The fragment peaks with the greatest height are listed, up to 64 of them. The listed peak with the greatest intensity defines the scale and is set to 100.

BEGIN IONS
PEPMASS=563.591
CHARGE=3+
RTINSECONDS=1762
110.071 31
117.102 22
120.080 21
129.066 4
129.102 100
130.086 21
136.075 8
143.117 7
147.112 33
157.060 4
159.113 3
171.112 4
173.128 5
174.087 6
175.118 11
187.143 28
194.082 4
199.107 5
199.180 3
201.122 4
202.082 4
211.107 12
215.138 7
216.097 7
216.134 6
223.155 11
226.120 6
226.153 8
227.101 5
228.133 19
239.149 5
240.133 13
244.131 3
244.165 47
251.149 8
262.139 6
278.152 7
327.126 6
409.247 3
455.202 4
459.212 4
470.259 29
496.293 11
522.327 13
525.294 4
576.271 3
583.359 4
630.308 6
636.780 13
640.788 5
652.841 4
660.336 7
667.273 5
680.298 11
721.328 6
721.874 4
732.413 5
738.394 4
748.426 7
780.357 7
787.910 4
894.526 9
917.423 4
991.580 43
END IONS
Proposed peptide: NSKSPEEHLEEMMK
Conf.: secure
Monoisotopic mass: 1687.7546 Da
Explained intensity: 36%
Bonds covered: 10 of 13
Species: Homo sapiens
Observed mass: 1687.751 Da
Labelled peaks:
Imm-H 110.071
y(1)-H2O 129.102
y(1)-NH3 130.086
y(1) 147.112
a(2) 174.087
b(2) 202.082
y(2) 278.152
b(8)++ 455.202
y(7)++ 459.212
b(10)++ 576.271
y(10)++ 636.780
b(11)++ 640.788
y(5) 667.273
y(11)++ 680.298
y(6) 780.357
y(7) 917.423

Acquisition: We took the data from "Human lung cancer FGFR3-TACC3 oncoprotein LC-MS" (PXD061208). In terms of species, the sample is from Homo sapiens. RIPA lysis, anti-FLAG M2 bead immunoprecipitation, FASP trypsin digestion; nanoLC (C18, 60 min gradient) on Orbitrap Exploris 480 with FAIMS (-40/-60 V), DDA HCD, label-free. The sample: strain: A549; material: cell lysate immunoprecipitate; genotype: FGFR3 overexpression; extract: anti-FLAG immunoprecipitation. Proteins were subjected to digestion with trypsin. Mass spectrometer Orbitrap Exploris 480, fragmentation HCD.